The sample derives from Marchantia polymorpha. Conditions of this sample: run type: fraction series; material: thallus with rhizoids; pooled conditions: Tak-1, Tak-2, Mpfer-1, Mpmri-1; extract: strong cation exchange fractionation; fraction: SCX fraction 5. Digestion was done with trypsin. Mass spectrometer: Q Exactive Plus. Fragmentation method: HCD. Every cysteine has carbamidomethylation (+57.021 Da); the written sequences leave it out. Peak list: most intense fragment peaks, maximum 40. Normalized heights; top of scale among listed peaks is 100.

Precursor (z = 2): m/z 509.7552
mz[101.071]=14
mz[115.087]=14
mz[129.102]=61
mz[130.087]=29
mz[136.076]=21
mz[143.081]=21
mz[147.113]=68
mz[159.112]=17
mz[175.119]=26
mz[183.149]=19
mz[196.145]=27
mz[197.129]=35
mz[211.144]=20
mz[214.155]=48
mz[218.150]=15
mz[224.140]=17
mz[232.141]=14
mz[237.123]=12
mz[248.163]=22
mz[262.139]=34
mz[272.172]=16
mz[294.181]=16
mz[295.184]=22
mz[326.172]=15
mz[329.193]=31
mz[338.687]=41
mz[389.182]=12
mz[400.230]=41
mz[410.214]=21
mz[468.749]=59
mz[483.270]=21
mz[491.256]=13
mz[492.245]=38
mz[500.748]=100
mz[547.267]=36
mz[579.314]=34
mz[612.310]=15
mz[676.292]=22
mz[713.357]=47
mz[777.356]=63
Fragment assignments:
- 175.119: y1 +R
- 272.172: y2 +P
- 329.193: y3 +G
- 400.230: y4 +A
- 547.267: y5 +M[Oxidation]
- 777.356: y7 +TE
- 389.182: y7^2
- 483.270: y5-CH4SO
- 612.310: y6-CH4SO
- 713.357: y7-CH4SO
- 224.140: b2-H2O
- 326.172: b3-NH3
- 101.071: a1
- 214.155: a2
- 500.748: precursor-H2O^2
Putative IDs:
* QLTEM[Oxidation]AGPR (prob. 99%)
Mass error: +4.4 ppm | Bonds covered: 6 of 8 | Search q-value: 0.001 | Order not fixed by the main ion series: Q1-L2, T3-E4